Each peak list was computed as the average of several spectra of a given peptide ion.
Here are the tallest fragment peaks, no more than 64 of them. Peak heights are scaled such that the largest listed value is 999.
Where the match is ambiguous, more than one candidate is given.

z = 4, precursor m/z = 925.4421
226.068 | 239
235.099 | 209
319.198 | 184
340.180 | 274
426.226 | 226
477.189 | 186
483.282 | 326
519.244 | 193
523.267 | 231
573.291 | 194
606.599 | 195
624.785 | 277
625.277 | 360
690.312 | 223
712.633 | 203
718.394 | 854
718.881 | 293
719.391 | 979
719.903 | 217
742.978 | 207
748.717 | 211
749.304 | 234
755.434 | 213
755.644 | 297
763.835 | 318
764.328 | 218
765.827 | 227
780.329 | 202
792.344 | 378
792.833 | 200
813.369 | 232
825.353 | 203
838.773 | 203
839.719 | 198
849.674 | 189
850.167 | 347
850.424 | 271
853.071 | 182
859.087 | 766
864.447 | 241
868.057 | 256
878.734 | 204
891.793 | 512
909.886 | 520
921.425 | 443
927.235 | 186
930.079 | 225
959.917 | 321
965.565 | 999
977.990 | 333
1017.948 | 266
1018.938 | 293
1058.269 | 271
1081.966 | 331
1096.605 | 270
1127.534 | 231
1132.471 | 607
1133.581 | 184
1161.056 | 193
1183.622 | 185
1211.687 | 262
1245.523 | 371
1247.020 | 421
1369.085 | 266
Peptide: RPEEIGAGDQ[Deamidated]GHMFGYATDETPELMPLSHVLATK
Confidence in the match: 90%
Modified residues: deamidation on Q10; Chemical formula: C161H248N42O54S2; Calculated mass: 3697.7392 Da; Explained intensity: 38%; Bond coverage: 13 of 33; Residues whose order the peaks leave open: R1-H12, Y16-A17, D19-E20, P22-E23, P26-L27, S28-L31, A32-K34
Identified fragments: y9 = 965.565 | y13++ = 718.394 | b21++ = 1132.471 | b15++ = 792.344 | b23++ = 1245.523 | b12++ 13C = 625.277 | b20++ = 1081.966 | y9++ = 483.282 | b18++ = 959.917 | b14++ = 763.835 | b12++ = 624.785 | internal-PEL = 340.180 | y10 = 1096.605 | b31+++ = 1127.534 | b13++ = 690.312 | b14++ 13C = 764.328 | y7 = 755.434 | b15++ 13C = 792.833 | b17+++ = 606.599 | b10-NH3++ = 519.244 | y3 = 319.198

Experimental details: Species: Zea mays. Fragmentation technique: CID.